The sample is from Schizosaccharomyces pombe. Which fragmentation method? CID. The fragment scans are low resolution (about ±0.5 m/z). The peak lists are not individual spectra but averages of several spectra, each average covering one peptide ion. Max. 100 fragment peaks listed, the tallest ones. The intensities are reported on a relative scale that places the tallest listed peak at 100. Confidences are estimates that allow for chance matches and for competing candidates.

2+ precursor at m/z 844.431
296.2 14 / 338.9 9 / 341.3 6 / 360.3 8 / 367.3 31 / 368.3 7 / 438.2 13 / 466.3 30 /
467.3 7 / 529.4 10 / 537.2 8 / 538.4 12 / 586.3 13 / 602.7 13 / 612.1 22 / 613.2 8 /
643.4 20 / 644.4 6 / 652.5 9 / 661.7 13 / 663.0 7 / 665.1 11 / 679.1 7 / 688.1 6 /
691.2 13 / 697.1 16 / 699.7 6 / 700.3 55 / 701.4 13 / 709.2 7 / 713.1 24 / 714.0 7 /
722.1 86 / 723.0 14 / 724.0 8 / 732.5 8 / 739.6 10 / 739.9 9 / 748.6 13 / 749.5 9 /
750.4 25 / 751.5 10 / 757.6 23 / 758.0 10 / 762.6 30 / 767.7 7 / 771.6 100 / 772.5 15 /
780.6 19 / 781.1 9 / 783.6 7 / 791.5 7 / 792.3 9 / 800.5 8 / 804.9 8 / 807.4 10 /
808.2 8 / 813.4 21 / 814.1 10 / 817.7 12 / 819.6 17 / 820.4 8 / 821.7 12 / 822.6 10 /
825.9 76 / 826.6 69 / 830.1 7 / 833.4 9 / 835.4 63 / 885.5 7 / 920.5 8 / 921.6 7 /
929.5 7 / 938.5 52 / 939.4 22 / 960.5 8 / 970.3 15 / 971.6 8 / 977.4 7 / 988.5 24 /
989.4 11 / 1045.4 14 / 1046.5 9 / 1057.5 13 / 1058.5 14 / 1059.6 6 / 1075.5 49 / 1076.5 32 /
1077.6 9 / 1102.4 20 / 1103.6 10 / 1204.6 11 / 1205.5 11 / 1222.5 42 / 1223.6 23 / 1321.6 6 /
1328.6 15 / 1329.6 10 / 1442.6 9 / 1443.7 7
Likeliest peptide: Q[-17.0265]LAAVFHTHGGPENVK
Est. probability: 99%
Backbone bonds with an ion: 11 of 15; Organism: Schizosaccharomyces pombe
Interpreted peaks: 360.3 y3, 586.3 y5, 643.4 y6, 700.3 y7, 938.5 y9, 1075.5 y10, 538.4 y10 2+, 1222.5 y11, 612.1 y11 2+, 1321.6 y12, 697.1 y13 2+, 296.2 b3, 367.3 b4, 466.3 b5, 750.4 b7, 988.5 b9, 1045.4 b10, 1102.4 b11, 1328.6 b13, 1442.6 b14, 722.1 b14 2+, 771.6 b15 2+, 920.5 y9-H2O, 1057.5 y10-H2O, 1058.5 y10-NH3, 1204.6 y11-H2O, 833.4 b8-H2O, 971.6 b9-NH3, 438.2 a5, 960.5 a9, 732.5 y14 2+ or b7-H2O, 835.4 parent-H2O 2+, 368.3 b4 isotope, 467.3 b5 isotope, 644.4 y6 isotope, 701.4 y7 isotope, 751.5 b7 isotope, 939.4 y9 isotope, 989.4 b9 isotope, 1046.5 b10 isotope, 1059.6 y10-NH3 isotope, 1076.5 y10 isotope, 1103.6 b11 isotope, 1205.5 y11-H2O isotope, 1223.6 y11 isotope, 1329.6 b13 isotope, 1443.7 b14 isotope